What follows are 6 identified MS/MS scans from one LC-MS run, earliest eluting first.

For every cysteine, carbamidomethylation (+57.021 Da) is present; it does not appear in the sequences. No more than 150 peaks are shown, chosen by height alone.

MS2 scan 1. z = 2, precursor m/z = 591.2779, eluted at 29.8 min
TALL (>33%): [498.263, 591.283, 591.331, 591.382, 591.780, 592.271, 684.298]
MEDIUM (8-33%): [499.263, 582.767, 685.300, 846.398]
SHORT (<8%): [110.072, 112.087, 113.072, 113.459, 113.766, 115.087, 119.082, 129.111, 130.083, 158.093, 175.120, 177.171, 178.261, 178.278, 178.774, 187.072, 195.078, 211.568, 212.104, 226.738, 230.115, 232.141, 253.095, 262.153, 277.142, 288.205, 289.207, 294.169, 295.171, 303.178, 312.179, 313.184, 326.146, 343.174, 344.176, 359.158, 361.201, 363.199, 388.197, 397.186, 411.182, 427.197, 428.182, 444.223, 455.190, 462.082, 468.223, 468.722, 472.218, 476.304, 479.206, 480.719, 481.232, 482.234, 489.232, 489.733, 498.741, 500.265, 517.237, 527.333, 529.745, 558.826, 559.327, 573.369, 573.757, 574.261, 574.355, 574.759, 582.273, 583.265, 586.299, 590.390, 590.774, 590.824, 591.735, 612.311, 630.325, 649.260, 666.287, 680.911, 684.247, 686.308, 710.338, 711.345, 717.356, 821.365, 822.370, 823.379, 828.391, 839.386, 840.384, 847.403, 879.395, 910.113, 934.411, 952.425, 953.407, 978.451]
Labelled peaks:
361.201 y2
498.263 y3
710.338 y5
839.386 y6
187.072 b2
343.174 b3
472.218 b4
684.298 b6
821.365 b7
411.182 b7^2
489.232 b8^2
481.232 y3-17
978.451 y7-17
326.146 b3-17
455.190 b4-17
666.287 b6-18
480.719 b8-17^2
444.223 a4
582.273 precursor-18^2
582.767 precursor-17^2
591.283 precursor^2
253.095 DH internal
294.169 HR internal
110.072 Imm-H
112.087 Imm-R-17
295.171 HR internal iso1
344.176 b3 iso1
482.234 y3-17 iso1
489.733 b8^2 iso1
499.263 y3 iso1
500.265 y3 iso2
583.265 precursor-17^2 iso1
685.300 b6 iso1
686.308 b6 iso2
711.345 y5 iso1
822.370 b7 iso1
840.384 y6 iso1
Top hit: GEREPDHRW
Posterior probability: 99%
Lower-ranked matches: nothing close
Modified residues: none
Monoisotopic mass: 1180.5374 Da
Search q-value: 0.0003
Protein's organism: Rhizobium etli

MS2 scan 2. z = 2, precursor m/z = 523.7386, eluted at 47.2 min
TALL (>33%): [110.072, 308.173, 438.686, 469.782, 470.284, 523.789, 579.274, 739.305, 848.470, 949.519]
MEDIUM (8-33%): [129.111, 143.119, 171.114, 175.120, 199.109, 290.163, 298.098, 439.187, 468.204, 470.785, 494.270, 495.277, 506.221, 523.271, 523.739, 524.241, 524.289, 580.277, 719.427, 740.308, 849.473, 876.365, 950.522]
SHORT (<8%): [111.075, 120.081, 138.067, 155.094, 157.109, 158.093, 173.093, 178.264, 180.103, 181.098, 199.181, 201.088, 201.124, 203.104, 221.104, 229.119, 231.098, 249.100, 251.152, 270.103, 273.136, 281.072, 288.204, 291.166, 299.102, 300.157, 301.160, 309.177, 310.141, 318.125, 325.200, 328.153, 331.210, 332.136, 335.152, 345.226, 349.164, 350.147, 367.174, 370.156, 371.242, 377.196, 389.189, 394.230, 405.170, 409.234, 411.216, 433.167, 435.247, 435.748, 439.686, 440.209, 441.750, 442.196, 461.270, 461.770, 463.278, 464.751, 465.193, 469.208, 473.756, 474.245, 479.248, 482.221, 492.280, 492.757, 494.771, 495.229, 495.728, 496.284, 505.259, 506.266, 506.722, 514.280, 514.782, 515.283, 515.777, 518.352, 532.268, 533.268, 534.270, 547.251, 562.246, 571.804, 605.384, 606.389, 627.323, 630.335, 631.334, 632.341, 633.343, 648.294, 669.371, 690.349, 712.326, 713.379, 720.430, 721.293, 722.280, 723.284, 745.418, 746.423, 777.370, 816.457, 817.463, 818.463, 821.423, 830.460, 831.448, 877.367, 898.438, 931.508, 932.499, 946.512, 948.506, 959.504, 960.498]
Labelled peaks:
175.120 y1
335.152 y2
482.221 y3
579.274 y4
739.305 y5
370.156 y5^2
876.365 y6
438.686 y6^2
495.229 y7^2
171.114 b2
308.173 b3
468.204 b4
712.326 b6
157.109 y1-18
158.093 y1-17
318.125 y2-17
465.193 y3-17
562.246 y4-17
722.280 y5-17
290.163 b3-18
547.251 b5-18
143.119 a2
440.209 a4
523.739 precursor^2
251.152 LH internal
270.103 HC-28 internal
298.098 HC internal
110.072 Imm-H
120.081 Imm-F
111.075 Imm-H iso1
291.166 b3-18 iso1
299.102 HC internal iso1
309.177 b3 iso1
439.187 y6^2 iso1
439.686 y6^2 iso2
469.208 b4 iso1
495.728 y7^2 iso1
524.241 precursor^2 iso1
580.277 y4 iso1
723.284 y5-17 iso1
740.308 y5 iso1
877.367 y6 iso1
Top hit: GLHCPFCR
Posterior probability: 99%
Lower-ranked matches: nothing close
Modified residues: only the fixed ones
Monoisotopic mass: 1045.4586 Da
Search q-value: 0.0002

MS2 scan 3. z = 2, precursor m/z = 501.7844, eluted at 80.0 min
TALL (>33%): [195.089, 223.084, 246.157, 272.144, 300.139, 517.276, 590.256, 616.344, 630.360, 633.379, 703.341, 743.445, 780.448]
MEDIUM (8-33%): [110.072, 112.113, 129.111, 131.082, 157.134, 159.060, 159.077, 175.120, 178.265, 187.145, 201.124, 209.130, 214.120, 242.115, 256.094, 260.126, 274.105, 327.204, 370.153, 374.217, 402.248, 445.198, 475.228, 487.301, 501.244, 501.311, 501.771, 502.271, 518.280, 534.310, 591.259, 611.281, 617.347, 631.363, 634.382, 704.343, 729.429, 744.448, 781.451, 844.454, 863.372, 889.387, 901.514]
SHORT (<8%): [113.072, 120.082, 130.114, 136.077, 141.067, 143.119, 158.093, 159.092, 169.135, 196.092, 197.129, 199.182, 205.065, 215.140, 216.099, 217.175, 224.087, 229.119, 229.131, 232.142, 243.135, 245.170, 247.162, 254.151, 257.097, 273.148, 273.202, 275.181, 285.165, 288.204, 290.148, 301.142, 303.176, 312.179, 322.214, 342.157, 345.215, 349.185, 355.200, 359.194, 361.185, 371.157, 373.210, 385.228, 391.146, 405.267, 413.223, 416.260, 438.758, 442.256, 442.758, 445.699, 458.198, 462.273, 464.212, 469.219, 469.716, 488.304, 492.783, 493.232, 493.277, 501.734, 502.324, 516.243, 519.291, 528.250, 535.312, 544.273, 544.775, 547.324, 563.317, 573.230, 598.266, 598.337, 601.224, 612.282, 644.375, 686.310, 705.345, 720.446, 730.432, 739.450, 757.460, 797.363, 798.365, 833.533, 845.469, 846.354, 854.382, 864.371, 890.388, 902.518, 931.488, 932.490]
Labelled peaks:
175.120 y1
288.204 y2
402.248 y3
517.276 y4
630.360 y5
743.445 y6
901.514 y8
159.077 b2
260.126 b3
373.210 b4
158.093 y1-17
442.256 y8-18^2
141.067 b2-18
242.115 b3-18
355.200 b4-18
131.082 a2
345.215 a4
492.783 precursor-18^2
493.277 precursor-17^2
442.758 y8-18^2 iso1
518.280 y4 iso1
631.363 y5 iso1
744.448 y6 iso1
902.518 y8 iso1
Top hit: TGTIIDNIR
Posterior probability: 99%
Lower-ranked matches: nothing close
Modified residues: none
Monoisotopic mass: 1001.5506 Da
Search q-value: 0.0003
Protein's organism: Rhizobium etli

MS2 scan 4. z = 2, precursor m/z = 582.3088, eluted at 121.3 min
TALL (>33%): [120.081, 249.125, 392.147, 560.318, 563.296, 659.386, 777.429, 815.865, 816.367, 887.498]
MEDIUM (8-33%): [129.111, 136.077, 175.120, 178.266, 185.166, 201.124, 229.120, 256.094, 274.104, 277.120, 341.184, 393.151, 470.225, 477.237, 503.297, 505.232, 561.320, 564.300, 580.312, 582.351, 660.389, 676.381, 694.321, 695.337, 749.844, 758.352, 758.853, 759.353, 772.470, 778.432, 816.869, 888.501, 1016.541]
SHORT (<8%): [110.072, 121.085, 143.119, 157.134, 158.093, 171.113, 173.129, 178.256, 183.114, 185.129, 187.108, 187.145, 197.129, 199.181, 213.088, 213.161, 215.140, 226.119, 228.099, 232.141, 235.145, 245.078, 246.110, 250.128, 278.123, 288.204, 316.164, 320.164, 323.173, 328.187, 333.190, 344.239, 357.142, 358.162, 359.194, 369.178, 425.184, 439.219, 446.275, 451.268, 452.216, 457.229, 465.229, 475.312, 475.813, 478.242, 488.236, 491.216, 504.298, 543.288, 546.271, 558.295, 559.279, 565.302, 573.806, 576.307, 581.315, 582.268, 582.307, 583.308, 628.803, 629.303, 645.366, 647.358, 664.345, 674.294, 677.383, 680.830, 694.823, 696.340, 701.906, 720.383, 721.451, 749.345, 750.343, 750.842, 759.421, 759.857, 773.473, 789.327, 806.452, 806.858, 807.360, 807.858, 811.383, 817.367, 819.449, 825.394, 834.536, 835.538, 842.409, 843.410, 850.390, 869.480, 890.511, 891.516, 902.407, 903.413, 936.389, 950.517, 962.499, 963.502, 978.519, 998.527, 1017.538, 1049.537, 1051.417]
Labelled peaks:
175.120 y1
232.141 y2
333.190 y3
446.275 y4
503.297 y5
560.318 y6
659.386 y7
772.470 y8
887.498 y9
1016.541 y10
277.120 b2
392.147 b3
505.232 b4
158.093 y1-17
316.164 y3-17
543.288 y6-17
869.480 y9-18
998.527 y10-18
249.125 a2
477.237 a4
582.307 precursor^2
143.119 GL-28 internal
171.113 GL internal
185.166 LV-28 internal
187.145 LT-28 internal
197.129 LT-18 internal
213.161 LV internal
215.140 LT internal
245.078 ED internal
328.187 DLV internal
358.162 EDL internal
457.229 EDLV internal
120.081 Imm-F
121.085 Imm-F iso1
250.128 a2 iso1
278.123 b2 iso1
393.151 b3 iso1
478.242 a4 iso1
504.298 y5 iso1
561.320 y6 iso1
660.389 y7 iso1
773.473 y8 iso1
888.501 y9 iso1
1017.538 y10 iso1
Top hit: FEDLVGGLTGR
Posterior probability: 99%
Lower-ranked matches: nothing close
Modified residues: none
Monoisotopic mass: 1162.5982 Da
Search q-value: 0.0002
Protein's organism: Rhizobium etli
Apparently also in the isolation window: LDQMREEFDEYLR (3+), giving b2 229.120, y2 288.204, y3 451.268, y4 580.312, y5 695.337, y6 842.409, b7 902.407

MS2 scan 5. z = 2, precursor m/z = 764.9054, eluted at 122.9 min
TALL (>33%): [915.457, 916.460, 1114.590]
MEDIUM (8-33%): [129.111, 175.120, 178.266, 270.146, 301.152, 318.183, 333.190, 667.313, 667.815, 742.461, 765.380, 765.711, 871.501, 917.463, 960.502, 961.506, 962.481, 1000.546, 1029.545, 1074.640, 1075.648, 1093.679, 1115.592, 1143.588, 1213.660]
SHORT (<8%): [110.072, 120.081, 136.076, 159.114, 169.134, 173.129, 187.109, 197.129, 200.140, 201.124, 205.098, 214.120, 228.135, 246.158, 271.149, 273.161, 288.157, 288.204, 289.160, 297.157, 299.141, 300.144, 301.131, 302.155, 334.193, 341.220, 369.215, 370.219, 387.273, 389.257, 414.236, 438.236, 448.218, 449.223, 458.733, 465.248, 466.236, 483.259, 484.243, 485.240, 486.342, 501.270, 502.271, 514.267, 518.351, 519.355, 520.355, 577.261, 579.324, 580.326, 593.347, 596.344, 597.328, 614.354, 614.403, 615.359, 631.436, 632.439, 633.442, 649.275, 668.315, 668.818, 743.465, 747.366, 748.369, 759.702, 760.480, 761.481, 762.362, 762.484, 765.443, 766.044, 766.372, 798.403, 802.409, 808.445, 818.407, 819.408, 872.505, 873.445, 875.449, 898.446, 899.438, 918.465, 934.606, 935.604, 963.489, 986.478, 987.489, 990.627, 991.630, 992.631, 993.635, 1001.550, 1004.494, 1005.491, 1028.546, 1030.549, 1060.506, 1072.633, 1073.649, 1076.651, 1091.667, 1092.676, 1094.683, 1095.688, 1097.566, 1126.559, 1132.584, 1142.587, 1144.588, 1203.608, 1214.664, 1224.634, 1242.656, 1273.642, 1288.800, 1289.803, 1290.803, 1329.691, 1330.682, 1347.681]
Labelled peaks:
175.120 y1
333.190 y3
448.218 y4
577.261 y5
747.366 y7
818.407 y8
915.457 y9
1028.546 y10
1142.587 y11
201.124 b2
288.157 b3
501.270 b5
614.354 b6
1224.634 y12-17
270.146 b3-18
369.215 b4-18
483.259 b5-18
484.243 b5-17
596.344 b6-18
597.328 b6-17
173.129 a2
301.152 SVN internal
414.236 LSVN internal
271.149 b3-18 iso1
289.160 b3 iso1
302.155 SVN internal iso1
334.193 y3 iso1
370.219 b4-18 iso1
449.223 y4 iso1
502.271 b5 iso1
615.359 b6 iso1
819.408 y8 iso1
Top hit: SLSVNIPAGIEDGTR
Posterior probability: 99%
Lower-ranked matches: nothing close
Modified residues: none
Monoisotopic mass: 1527.7893 Da
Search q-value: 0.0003
Protein's organism: Rhizobium etli

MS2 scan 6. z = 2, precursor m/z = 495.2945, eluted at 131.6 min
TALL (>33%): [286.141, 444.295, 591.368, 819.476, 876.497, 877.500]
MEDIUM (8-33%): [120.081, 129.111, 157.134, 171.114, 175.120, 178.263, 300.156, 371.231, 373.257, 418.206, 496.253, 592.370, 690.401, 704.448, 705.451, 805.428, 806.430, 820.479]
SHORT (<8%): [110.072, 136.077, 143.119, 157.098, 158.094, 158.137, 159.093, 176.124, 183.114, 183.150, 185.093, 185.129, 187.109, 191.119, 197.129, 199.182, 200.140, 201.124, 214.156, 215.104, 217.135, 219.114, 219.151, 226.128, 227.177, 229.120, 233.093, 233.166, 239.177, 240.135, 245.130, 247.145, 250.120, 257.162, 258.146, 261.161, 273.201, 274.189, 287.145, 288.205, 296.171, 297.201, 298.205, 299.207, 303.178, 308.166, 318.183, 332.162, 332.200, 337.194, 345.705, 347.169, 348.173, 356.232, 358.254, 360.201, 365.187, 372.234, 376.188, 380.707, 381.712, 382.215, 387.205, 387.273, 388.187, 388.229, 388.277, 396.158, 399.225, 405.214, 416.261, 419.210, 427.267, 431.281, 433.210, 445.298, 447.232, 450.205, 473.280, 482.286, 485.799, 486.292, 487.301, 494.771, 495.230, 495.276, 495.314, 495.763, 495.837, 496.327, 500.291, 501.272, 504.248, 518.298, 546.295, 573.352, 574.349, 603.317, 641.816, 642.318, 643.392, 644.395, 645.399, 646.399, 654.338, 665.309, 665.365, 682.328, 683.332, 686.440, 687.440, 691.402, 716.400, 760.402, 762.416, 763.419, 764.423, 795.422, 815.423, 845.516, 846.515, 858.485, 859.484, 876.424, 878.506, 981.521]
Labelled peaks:
175.120 y1
274.189 y2
373.257 y3
444.295 y4
591.368 y5
704.448 y6
819.476 y7
876.497 y8
171.114 b2
286.141 b3
399.225 b4
546.295 b5
716.400 b7
158.094 y1-17
257.162 y2-17
356.232 y3-17
427.267 y4-17
858.485 y8-18
143.119 a2
258.146 a3
371.231 a4
518.298 a5
486.292 precursor-18^2
191.119 FA-28 internal
201.124 DL-28 internal
219.114 FA internal
229.120 DL internal
233.166 LF-28 internal
261.161 LF internal
318.183 FAV internal
332.200 LFA internal
376.188 DLF internal
433.210 GDLF internal
120.081 Imm-F
176.124 y1 iso1
287.145 b3 iso1
372.234 a4 iso1
445.298 y4 iso1
592.370 y5 iso1
705.451 y6 iso1
820.479 y7 iso1
859.484 y8-18 iso1
877.500 y8 iso1
878.506 y8 iso2
Top hit: IGDLFAVVR
Posterior probability: 99%
Lower-ranked matches: nothing close
Modified residues: none
Monoisotopic mass: 988.5706 Da
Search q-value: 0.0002
Protein's organism: Rhizobium etli

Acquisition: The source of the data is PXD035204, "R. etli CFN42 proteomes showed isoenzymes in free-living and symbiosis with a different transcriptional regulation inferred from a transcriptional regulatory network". Taxonomy: Rhizobium etli CFN 42. Conditions of this sample: strain: CFN42; material: bacteroids from root nodules; setting: symbiosis with Phaseolus vulgaris; time: 18 days post-inoculation. Proteins were digested with trypsin. The instrument in this experiment was LTQ; ions were fragmented by HCD.